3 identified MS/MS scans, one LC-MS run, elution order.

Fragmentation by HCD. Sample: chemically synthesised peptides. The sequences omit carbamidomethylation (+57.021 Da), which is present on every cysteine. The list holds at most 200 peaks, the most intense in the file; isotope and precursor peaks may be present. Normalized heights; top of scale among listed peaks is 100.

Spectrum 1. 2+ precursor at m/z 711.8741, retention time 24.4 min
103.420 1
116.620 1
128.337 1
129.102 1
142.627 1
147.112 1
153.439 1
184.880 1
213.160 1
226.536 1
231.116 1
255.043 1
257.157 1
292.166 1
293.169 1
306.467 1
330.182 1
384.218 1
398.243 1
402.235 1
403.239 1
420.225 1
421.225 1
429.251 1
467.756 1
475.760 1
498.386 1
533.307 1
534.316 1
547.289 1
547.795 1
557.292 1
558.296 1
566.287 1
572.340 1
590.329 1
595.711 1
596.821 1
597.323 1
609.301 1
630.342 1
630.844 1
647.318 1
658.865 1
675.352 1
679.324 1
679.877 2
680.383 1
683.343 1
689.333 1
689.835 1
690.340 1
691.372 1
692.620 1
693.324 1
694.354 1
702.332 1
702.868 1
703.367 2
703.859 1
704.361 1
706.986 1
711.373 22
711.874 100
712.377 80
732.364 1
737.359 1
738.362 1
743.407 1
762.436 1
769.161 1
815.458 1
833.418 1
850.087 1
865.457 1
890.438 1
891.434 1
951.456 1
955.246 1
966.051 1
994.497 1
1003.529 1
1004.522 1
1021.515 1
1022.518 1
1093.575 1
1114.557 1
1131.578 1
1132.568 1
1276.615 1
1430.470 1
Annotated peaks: 147.112 y1, 402.235 y4, 572.340 y6, 732.364 y7, 833.418 y8, 890.438 y9, 1003.529 y10, 1131.578 y11, 566.287 y11²⁺, 630.342 y12²⁺, 292.166 b2, 420.225 b3, 533.307 b4, 590.329 b5, 691.372 b6, 1021.515 b9, 1276.615 b12, 129.102 y1-H2O, 384.218 y4-H2O, 1114.557 y11-NH3, 557.292 y11-H2O²⁺, 702.868 p-H2O²⁺, 703.367 p-NH3²⁺, 711.874 p²⁺, 293.169 b2+i, 403.239 y4+i, 421.225 b3+i, 630.844 y12²⁺+i, 712.377 p²⁺+i, 891.434 y9+i, 1022.518 b9+i
Candidate sequences: {"YKQIGTCGLPGTK": "99%"}
Measured neutral mass: 1421.734 Da; Order taken from the database: G8-L9, P10-T12

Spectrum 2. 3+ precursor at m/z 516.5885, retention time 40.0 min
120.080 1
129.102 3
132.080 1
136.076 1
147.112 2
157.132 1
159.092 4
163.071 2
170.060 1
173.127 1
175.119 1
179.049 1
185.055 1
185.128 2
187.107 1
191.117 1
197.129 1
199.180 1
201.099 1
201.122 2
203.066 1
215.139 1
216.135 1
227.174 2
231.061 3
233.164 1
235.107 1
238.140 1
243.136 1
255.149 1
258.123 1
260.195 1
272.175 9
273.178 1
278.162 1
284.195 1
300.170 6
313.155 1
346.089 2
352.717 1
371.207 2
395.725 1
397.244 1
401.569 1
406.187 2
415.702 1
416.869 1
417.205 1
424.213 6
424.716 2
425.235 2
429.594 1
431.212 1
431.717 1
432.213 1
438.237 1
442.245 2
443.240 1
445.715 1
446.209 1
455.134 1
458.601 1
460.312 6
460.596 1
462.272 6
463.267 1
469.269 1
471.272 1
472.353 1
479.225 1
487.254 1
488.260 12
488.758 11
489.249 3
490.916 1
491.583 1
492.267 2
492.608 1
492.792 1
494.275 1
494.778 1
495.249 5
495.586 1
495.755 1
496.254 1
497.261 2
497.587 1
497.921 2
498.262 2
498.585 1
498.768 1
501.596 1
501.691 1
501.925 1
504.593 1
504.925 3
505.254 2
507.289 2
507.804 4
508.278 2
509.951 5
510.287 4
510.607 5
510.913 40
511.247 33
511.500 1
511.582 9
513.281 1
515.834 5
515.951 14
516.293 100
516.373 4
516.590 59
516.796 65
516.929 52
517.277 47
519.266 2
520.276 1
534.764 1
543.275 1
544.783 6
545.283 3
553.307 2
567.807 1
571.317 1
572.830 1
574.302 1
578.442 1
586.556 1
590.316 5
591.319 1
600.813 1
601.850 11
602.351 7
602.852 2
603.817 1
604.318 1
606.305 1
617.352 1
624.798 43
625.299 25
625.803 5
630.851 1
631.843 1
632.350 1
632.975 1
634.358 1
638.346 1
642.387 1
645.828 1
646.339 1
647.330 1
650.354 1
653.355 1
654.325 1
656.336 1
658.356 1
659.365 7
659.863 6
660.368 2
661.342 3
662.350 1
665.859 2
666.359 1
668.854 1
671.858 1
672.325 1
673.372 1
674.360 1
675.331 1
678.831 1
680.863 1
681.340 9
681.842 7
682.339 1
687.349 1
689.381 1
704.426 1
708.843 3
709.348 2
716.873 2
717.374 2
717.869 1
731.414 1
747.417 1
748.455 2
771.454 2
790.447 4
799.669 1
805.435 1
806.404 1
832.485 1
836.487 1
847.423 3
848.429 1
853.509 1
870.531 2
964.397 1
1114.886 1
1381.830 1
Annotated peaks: 175.119 y1, 238.140 y4²⁺, 445.715 y8²⁺, 495.249 y9²⁺, 544.783 y10²⁺, 624.798 y11²⁺, 416.869 y11³⁺, 681.340 y12²⁺, 300.170 b2, 272.175 a2, 510.913 p-NH3³⁺, 516.590 p³⁺, 159.092 immonium W, 273.178 a2+i, 417.205 y11³⁺+i, 495.755 y9²⁺+i, 496.254 y9²⁺+2i, 511.247 p-NH3³⁺+i, 511.582 p-NH3³⁺+2i, 516.929 p³⁺+i, 545.283 y10²⁺+i, 625.299 y11²⁺+i, 625.803 y11²⁺+2i, 681.842 y12²⁺+i, 682.339 y12²⁺+2i
Candidate sequences: {"WLCVVGGWDGSRR": "99%"}
Measured neutral mass: 1546.744 Da; Order taken from the database: G6-D9, G10-R12

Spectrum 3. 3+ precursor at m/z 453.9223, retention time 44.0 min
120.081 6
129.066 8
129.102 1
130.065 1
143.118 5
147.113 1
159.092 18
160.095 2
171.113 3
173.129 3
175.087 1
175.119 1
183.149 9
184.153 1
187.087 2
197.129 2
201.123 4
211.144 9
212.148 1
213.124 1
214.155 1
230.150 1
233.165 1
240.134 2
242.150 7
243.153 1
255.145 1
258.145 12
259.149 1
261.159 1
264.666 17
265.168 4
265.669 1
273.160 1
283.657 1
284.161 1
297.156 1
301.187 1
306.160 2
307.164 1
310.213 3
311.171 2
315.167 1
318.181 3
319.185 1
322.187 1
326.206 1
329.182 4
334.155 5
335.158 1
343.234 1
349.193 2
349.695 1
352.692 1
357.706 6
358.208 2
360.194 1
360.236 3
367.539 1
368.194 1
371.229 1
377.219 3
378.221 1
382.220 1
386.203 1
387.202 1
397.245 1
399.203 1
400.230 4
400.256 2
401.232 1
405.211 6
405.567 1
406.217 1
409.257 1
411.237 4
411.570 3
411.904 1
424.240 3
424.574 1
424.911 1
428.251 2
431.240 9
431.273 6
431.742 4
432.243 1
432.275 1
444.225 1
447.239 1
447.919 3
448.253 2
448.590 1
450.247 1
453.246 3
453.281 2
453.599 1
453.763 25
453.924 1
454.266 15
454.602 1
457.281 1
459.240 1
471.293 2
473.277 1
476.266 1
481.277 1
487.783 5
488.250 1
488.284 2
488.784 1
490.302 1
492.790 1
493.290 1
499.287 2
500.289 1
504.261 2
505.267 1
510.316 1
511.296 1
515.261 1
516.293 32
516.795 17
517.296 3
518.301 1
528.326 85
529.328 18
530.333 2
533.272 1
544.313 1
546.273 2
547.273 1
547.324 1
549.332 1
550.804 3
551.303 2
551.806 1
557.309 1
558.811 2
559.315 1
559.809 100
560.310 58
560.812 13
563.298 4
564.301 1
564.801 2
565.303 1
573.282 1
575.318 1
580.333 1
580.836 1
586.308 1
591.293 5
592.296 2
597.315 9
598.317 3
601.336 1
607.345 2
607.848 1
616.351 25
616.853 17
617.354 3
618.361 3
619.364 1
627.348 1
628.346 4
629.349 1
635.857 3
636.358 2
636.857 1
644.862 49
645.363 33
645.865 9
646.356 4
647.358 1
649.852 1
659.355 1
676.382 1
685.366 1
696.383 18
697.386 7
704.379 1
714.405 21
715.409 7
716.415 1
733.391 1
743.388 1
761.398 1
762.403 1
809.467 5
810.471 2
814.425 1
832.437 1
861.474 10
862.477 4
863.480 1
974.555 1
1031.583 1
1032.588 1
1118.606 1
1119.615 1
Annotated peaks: 147.113 y1, 360.236 y3, 431.273 y4, 528.326 y5, 264.666 y5²⁺, 714.405 y6, 357.706 y6²⁺, 861.474 y7, 431.240 y7²⁺, 974.555 y8, 487.783 y8²⁺, 1031.583 y9, 516.293 y9²⁺, 1118.606 y10, 559.809 y10²⁺, 616.351 y11²⁺, 411.237 y11³⁺, 644.862 y12²⁺, 129.066 b2, 242.150 b3, 329.182 b4, 386.203 b5, 499.287 b6, 646.356 b7, 832.437 b8, 129.102 y1-H2O, 511.296 y5-NH3, 349.193 y6-NH3²⁺, 550.804 y10-H2O²⁺, 607.345 y11-H2O²⁺, 635.857 y12-H2O²⁺, 311.171 b4-H2O, 368.194 b5-H2O, 481.277 b6-H2O, 628.346 b7-H2O, 814.425 b8-H2O, 214.155 a3, 301.187 a4, 358.208 a5, 471.293 a6, 618.361 a7, 447.919 p-H2O³⁺, 453.924 p³⁺, 143.118 int GL-CO, 171.113 int GL, 173.129 int LS-CO, 201.123 int LS, 233.165 int LF-CO, 240.134 int GLS-H2O, 258.145 int GLS, 261.159 int LF, 306.160 int FW-CO, 315.167 int GLSG, 318.181 int GLF, 334.155 int FW, 371.229 int LSGL, 382.220 int PAGR, 405.211 int SGLF, 447.239 int LFW, 504.261 int GLFW, 120.081 immonium F, 159.092 immonium W, 160.095 immonium W+i, 243.153 b3+i, 259.149 int GLS+i, 265.168 y5²⁺+i, 265.669 y5²⁺+2i, 307.164 int FW-CO+i, 319.185 int GLF+i, 335.158 int FW+i, 349.695 y6-NH3²⁺+i, 406.217 int SGLF+i, 411.570 y11³⁺+i, 411.904 y11³⁺+2i, 431.742 y7²⁺+i, 432.243 y7²⁺+2i, 432.275 y4+i, 448.253 p-H2O³⁺+i, 448.590 p-H2O³⁺+2i, 488.284 y8²⁺+i, 488.784 y8²⁺+2i, 500.289 b6+i, 505.267 int GLFW+i, 516.795 y9²⁺+i, 517.296 y9²⁺+2i, 529.328 y5+i, 530.333 y5+2i, 551.303 y10-H2O²⁺+i, 551.806 y10-H2O²⁺+2i, 560.310 y10²⁺+i, 560.812 y10²⁺+2i, 607.848 y11-H2O²⁺+i, 616.853 y11²⁺+i, 617.354 y11²⁺+2i, 619.364 a7+i, 629.349 b7-H2O+i, 636.358 y12-H2O²⁺+i, 636.857 y12-H2O²⁺+2i, 645.363 y12²⁺+i, 645.865 y12²⁺+2i, 647.358 b7+i, 715.409 y6+i, 716.415 y6+2i, 862.477 y7+i, 863.480 y7+2i, 1032.588 y9+i, 1119.615 y10+i
Candidate sequences: {"AGLSGLFWPAGRK": "99%"}
Measured neutral mass: 1358.745 Da; Order taken from the database: G11-R12